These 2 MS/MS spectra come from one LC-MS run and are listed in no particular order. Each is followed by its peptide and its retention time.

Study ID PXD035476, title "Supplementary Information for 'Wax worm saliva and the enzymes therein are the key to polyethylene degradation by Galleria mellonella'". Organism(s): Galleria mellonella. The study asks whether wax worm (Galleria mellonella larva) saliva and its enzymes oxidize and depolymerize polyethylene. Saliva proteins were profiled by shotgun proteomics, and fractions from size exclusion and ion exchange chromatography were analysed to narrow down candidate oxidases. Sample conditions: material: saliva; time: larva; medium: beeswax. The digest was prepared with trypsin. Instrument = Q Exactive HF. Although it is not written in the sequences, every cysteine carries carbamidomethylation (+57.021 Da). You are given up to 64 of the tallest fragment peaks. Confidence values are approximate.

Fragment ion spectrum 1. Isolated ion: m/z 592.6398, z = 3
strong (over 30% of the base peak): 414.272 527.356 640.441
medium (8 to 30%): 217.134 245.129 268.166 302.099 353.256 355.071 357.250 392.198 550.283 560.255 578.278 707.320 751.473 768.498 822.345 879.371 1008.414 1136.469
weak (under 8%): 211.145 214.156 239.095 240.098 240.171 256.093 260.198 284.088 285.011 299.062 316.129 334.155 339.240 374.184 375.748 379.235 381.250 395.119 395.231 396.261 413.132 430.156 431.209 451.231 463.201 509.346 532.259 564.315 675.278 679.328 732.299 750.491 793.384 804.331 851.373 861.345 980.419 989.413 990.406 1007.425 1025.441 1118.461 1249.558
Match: FPFWEN(deam)GEQLIGPLK
Confidence: near certain
Assigned peaks:
414.27 y4+
527.36 y5+
640.44 y6+
357.25 y3+
751.47 y7-NH3+
707.32 b5+
245.13 b2+
560.26 int(PFWE)
1008.41 b8+
879.37 b7+
268.17 int(IGP)
1136.47 b9+
217.13 a2+
550.28 a4+
392.20 b3+
578.28 b4+
768.50 y7+
302.10 int(EN(deam)G)
822.35 b6+
431.21 int(PFW)
260.20 y2+
679.33 a5+
334.16 int(FW)
732.30 int(PFWEN(deam)G)
463.20 int(FWE)
211.15 int(PL)
675.28 int(PFWEN(deam))
980.42 a8+
990.41 b8-H2O+
284.09 int(EN(deam)G-H2O)
316.13 int(WE)
381.25 int(LIGP)
1118.46 b9-H2O+
804.33 b6-H2O+
396.26 y4-H2O+
851.37 a7+
1249.56 b10+
339.24 y3-H2O+
430.16 int(N(deam)GEQ)
374.18 b3-H2O+
tR = 72.7 min

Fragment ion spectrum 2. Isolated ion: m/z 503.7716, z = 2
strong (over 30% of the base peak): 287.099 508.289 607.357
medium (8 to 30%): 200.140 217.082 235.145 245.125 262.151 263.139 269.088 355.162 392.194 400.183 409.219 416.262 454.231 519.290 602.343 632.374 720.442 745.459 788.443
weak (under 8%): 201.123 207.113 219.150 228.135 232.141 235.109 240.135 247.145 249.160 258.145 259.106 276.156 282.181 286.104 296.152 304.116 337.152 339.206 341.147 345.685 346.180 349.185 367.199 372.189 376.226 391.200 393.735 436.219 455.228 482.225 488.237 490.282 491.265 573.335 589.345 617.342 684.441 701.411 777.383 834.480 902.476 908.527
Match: N(deam)GNLVVFSR
Confidence: very likely
Assigned peaks:
508.29 y4+
607.36 y5+
287.10 b3+
409.22 y3+
720.44 y6+
392.19 y3-NH3+
269.09 b3-H2O+
245.13 y2-NH3+
400.18 b4+
200.14 int(NL-CO)
262.15 y2+
372.19 a4+
491.27 y4-NH3+
219.15 int(VF-CO)
259.11 a3+
235.11 int(FS)
490.28 y4-H2O+
228.14 int(NL)
482.23 b5-NH3+
247.15 int(VF)
834.48 y7+
207.11 int(FS-CO)
589.35 y5-H2O+
tR = 31.4 min